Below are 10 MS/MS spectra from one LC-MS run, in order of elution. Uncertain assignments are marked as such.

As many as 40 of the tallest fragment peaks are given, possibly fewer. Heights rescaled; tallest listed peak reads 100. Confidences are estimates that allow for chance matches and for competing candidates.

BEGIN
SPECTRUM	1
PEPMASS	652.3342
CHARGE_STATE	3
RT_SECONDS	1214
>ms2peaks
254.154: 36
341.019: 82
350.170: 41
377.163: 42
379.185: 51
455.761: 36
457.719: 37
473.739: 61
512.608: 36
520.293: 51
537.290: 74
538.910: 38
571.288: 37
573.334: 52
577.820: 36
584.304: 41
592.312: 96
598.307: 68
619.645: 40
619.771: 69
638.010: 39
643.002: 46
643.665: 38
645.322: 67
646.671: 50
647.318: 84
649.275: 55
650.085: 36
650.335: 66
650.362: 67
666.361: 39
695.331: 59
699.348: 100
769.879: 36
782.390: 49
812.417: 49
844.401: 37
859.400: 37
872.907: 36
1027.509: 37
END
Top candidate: KFNEHTSSLPIHGEASAK at M+2
Estimated probability: 0.25
Annotation:
350.170,y(7)++
379.185,b(6)++
571.288,b(10)++
699.348,y(7)
782.390,y(15)++
812.417,y(8)
844.401,b(7)

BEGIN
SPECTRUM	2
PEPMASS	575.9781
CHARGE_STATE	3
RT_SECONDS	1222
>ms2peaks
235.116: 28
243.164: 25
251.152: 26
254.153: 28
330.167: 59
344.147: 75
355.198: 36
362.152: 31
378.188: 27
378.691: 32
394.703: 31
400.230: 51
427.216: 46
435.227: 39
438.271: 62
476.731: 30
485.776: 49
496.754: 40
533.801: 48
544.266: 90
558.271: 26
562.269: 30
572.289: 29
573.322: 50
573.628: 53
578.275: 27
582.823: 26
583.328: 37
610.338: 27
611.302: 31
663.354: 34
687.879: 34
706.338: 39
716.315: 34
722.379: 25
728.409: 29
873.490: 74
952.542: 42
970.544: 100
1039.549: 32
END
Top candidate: SHHLSPPPPIHLEHK
Estimated probability: 0.90
Annotation:
330.167,b(6)++
344.147,b(3)-H2O
362.152,b(3)
378.691,b(7)++
427.216,b(8)++
485.776,y(8)++
544.266,b(5)-H2O
562.269,b(5)
582.823,y(10)++
583.328,y(10)++ iso1
663.354,y(5)
873.490,y(7)
952.542,y(8)-H2O
970.544,y(8)

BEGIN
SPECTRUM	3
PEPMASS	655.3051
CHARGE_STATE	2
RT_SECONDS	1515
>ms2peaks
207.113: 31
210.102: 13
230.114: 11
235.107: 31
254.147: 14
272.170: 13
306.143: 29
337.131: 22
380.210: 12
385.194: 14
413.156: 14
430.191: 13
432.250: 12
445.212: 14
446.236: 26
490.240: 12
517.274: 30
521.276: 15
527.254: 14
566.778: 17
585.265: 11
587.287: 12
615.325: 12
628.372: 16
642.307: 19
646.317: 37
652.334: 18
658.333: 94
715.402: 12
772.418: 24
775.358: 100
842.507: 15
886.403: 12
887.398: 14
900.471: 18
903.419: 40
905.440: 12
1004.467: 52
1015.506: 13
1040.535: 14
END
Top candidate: SFATQEEAAAER
Estimated probability: 0.99
Annotation:
207.113,a(2)
230.114,internal TQ
235.107,b(2)
306.143,b(3)
430.191,internal ATQE
446.236,y(4)
517.274,y(5)
646.317,y(6)
775.358,y(7)
903.419,y(8)
1004.467,y(9)

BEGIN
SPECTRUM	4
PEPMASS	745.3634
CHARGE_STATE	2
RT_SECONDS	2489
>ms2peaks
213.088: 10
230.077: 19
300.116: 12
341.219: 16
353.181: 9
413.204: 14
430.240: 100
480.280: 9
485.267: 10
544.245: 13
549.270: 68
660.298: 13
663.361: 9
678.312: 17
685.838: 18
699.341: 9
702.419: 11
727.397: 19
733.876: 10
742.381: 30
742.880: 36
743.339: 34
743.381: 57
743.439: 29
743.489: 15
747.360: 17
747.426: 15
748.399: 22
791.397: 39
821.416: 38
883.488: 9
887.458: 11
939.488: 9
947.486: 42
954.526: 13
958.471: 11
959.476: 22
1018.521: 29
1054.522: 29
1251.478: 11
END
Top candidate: NN[Deamidated]LEAGVIEPAM[Oxidation]SK
Estimated probability: 0.70
Alternatives: N[Deamidated]NLEAGVIEPAM[Oxidation]SK - 0.20
Too few site-determining ions to place the modification firmly.
Annotation, assuming the first:
230.077,b(2)
341.219,internal AGVI
549.270,y(5)
660.298,y(6)-H2O
678.312,y(6)
727.397,y(7)-CH4SO
791.397,y(7)
883.488,y(9)-CH4SO
947.486,y(9)
954.526,y(10)-CH4SO
1018.521,y(10)

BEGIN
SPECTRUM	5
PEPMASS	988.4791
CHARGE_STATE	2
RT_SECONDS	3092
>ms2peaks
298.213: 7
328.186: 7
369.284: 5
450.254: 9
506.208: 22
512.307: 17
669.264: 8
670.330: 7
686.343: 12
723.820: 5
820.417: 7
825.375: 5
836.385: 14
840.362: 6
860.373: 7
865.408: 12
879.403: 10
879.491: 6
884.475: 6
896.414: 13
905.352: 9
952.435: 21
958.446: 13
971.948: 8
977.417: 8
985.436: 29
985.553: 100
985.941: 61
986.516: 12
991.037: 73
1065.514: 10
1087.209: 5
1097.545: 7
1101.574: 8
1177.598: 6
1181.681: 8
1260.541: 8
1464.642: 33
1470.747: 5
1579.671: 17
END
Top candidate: LAIVDPTSGDQPLYN[Deamidated]EDK
Estimated probability: 0.80
Annotation:
298.213,b(3)
328.186,internal IVD
506.208,y(4)
512.307,b(5)
669.264,y(5)
723.820,y(13)-H2O++
879.403,y(7)
896.414,y(16)++
1097.545,b(11)
1464.642,y(13)
1470.747,b(14)
1579.671,y(14)

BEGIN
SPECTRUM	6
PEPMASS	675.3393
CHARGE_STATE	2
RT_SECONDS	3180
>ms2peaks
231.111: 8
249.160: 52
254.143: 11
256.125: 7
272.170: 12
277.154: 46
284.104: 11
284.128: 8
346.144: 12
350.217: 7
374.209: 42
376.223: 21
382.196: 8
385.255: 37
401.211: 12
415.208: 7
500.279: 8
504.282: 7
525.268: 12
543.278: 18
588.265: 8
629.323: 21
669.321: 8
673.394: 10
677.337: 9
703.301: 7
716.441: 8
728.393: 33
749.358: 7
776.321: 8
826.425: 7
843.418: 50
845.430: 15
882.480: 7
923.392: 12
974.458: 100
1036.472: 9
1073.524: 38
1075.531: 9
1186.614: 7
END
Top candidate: YLVMDVEDIPR
Estimated probability: 0.99
Annotation:
249.160,a(2)
272.170,y(2)
277.154,b(2)
346.144,internal VMD
376.223,b(3)
385.255,y(3)
500.279,y(4)
629.323,y(5)
728.393,y(6)
843.418,y(7)
974.458,y(8)
1073.524,y(9)
1186.614,y(10)

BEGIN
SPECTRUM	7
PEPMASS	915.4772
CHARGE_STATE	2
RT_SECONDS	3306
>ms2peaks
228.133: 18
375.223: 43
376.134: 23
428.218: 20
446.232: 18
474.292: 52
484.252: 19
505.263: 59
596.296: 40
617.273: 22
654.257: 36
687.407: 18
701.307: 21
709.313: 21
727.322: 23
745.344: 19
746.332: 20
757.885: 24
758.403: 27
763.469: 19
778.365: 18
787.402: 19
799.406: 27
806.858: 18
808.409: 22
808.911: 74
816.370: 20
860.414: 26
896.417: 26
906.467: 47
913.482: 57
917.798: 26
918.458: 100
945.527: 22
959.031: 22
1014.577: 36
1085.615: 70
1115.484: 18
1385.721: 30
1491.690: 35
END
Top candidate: TLTEN[Deamidated]GQAVDLNVVLDK
Estimated probability: 0.98
Annotation:
375.223,y(3)
474.292,y(4)
617.273,b(6)
687.407,y(6)
727.322,b(7)-H2O
757.885,y(14)++
799.406,y(15)-H2O++
808.409,y(15)++
816.370,b(8)
906.467,parent-H2O++
1014.577,y(9)
1085.615,y(10)
1385.721,y(13)

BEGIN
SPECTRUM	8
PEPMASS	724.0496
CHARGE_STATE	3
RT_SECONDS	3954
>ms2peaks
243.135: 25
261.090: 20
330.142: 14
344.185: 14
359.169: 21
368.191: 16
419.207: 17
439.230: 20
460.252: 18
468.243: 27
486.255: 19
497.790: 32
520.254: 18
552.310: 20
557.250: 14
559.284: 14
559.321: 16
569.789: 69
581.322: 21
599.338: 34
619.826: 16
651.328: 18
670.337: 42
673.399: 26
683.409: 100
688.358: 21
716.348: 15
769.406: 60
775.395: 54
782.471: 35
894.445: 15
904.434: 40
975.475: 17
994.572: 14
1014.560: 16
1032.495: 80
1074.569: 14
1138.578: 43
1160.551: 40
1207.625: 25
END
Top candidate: LETAAIVAQLQGAESEVN[Deamidated]GLR
Estimated probability: 0.95
Annotation:
243.135,b(2)
344.185,b(3)
460.252,y(4)
468.243,b(5)-H2O
486.255,b(5)
559.321,y(5)
581.322,b(6)-H2O
599.338,b(6)
688.358,y(6)
775.395,y(7)
904.434,y(8)
975.475,y(9)
1032.495,y(10)
1160.551,y(11)

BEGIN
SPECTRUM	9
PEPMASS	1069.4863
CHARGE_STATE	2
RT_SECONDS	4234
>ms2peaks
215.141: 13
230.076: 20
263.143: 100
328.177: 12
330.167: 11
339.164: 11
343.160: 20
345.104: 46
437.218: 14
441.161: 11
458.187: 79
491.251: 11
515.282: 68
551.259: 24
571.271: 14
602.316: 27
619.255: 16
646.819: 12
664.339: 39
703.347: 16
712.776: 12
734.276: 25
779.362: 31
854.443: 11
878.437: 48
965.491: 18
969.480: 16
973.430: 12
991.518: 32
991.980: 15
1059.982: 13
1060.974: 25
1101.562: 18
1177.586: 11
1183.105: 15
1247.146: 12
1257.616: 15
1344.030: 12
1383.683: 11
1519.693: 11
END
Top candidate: C[Carbamidomethyl]VVN[Ammonia-loss]YDFPNTLEDYIHR
Estimated probability: 0.35
Annotation:
619.255,b(5)
703.347,y(5)
734.276,b(6)
973.430,b(16)-H2O++
1060.974,parent-NH3++
1257.616,y(10)
1519.693,y(12)

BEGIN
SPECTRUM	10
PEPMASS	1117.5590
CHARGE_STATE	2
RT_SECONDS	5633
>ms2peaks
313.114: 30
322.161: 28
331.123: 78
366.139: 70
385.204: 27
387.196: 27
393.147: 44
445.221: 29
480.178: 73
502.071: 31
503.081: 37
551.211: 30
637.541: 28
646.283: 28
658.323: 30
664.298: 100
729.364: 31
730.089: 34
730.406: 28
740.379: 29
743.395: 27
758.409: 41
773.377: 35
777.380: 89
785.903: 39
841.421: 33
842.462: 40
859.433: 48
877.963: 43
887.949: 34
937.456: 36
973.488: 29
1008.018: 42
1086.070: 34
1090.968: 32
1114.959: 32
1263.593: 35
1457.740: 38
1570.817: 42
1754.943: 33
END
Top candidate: IESIDSLTNLEEIILASDGAM
Estimated probability: 0.90
Annotation:
331.123,internal ASDG
393.147,y(4)
480.178,y(5)
551.211,y(6)
646.283,y(7)-H2O
664.298,y(7)
740.379,b(7)-H2O
777.380,y(8)
841.421,b(8)-H2O
859.433,b(8)
973.488,b(9)
1457.740,b(13)
1570.817,b(14)
1754.943,b(16)

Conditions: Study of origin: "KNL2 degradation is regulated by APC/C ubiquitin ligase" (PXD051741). The sample derives from Arabidopsis thaliana. Proteins were digested with trypsin. The experiment used maXis as its mass spectrometer.